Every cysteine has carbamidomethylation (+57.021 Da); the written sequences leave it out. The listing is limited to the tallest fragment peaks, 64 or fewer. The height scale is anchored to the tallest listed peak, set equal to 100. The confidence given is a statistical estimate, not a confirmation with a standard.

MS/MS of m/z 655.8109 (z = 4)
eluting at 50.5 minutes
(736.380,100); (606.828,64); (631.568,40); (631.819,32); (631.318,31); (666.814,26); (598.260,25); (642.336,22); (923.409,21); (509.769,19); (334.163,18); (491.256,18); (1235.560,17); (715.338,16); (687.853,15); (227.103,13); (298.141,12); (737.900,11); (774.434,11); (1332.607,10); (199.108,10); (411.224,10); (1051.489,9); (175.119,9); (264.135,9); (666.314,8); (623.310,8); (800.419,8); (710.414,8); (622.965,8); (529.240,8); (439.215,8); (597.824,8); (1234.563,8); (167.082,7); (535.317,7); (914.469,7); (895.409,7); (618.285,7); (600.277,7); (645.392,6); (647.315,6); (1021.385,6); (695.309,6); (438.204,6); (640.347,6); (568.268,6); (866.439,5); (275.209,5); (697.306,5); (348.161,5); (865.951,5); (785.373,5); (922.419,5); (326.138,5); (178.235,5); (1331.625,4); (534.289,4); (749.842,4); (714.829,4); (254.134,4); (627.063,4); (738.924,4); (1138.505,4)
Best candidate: REQDS(+79.97)PPMKPGALDAIREETGSR
Match confidence: fairly high, 90%
Lower-ranked matches: nothing close
Formula: C104H175N34O41PS
Error: +1.2 ppm
Share of listed intensity explained: 46%
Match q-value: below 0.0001
From protein: Reticulon-1 (Rtn1, Q8K0T0)
Species: Mus musculus
Measured neutral mass: 2619.214 Da
Residues the ladder does not order: R1-D4, G11-D14, A15-S22
Labelled peaks:
175.119: y1+
348.161: b6-H3PO4++
491.256: y14+++
509.769: y9++
529.240: b4+
598.260: b5-H3PO4+
631.318: parent-H3PO4++++
631.568: parent-H3PO4++++ 13C
631.819: parent-H3PO4++++ 13C2
642.336: y18+++
687.853: y13++
695.309: b6-H3PO4+
736.380: y14++
865.951: y16++
914.469: y17++
923.409: b8-H3PO4+
1021.385: b8+

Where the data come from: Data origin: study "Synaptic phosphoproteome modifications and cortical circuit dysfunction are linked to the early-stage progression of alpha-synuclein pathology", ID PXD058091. The sample analysed here came from Mus musculus. Sample conditions: strain: C57; material: sensorimotor cortex homogenate; treatment: monomeric alpha-synuclein (control); time: 3 months post-injection; extract: phosphopeptide enrichment (PolyMAC). The enzyme used for digestion was trypsin. MS instrument: Orbitrap Fusion Lumos | fragmentation: HCD.